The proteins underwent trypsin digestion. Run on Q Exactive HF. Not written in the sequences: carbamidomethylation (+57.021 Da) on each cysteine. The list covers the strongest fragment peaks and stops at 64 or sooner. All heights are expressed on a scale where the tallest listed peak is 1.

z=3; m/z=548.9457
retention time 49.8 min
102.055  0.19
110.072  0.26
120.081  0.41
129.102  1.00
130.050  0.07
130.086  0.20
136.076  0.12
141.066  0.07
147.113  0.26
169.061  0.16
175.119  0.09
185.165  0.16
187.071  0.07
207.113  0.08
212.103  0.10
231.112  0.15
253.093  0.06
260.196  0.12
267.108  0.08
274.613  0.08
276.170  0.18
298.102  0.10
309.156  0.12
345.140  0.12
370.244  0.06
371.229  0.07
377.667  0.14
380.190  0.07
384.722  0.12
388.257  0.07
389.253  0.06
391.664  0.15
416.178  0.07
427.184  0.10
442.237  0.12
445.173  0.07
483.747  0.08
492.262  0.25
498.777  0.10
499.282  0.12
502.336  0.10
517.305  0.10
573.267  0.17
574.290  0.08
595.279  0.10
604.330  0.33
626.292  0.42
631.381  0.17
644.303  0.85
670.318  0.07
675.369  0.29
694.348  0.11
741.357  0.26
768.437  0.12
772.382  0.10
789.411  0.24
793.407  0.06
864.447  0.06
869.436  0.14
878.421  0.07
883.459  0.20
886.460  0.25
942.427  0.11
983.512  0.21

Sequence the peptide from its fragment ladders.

With m/z 548.9457 and charge 3+, the precursor has a neutral mass of 1643.815 Da.

Starting from water plus a proton (19.018), the y series reads from the C-terminus:
y1 147.113: +128.095 = K
y2 260.196: +113.083 = L/I
y3 388.257: +128.061 = Q
y4 517.305: +129.048 = E
y5 604.330: +87.025 = S
y6 675.369: +71.039 = A
y7 789.411: +114.042 = N
y8 886.460: +97.049 = P
y9 983.512: +97.052 = P
What is left from the last y ion to MH+: 661.31 = a stretch of undetermined residues

So far the sequence reads [661.31]PPNASEQLK, with masses in place of the unread parts. Leu and Ile weigh the same, so both are written L.

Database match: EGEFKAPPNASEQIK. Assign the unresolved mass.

EGEFKA weighs 661.307, for the gap of 661.31.
Calculated mass 1643.816 Da; observed 1643.815 Da.

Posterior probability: 99%
Annotated peaks: y1 147.113 | y2 260.196 | y3 388.257 | y4 517.305 | y5 604.330 | y6 675.369 | y7 789.411 | y8 886.460 | y9 983.512 | y9^2+ 492.262 | b2 187.071 | b7^2+ 380.190 | y1-H2O 129.102 | y1-NH3 130.086 | y3-H2O 370.244 | y3-NH3 371.229 | y4-H2O 499.282 | y7-NH3 772.382 | y8-NH3 869.436 | y9-NH3^2+ 483.747 | b2-H2O 169.061 | b3-H2O 298.102 | b4-H2O 445.173 | b5-H2O 573.267 | b6-H2O 644.303 | b7-H2O 741.357 | a1 102.055 | internal PN 212.103 | internal FK 276.170 | internal PPN 309.156 | internal SEQ 345.140 | internal ASEQ 416.178 | immonium F 120.081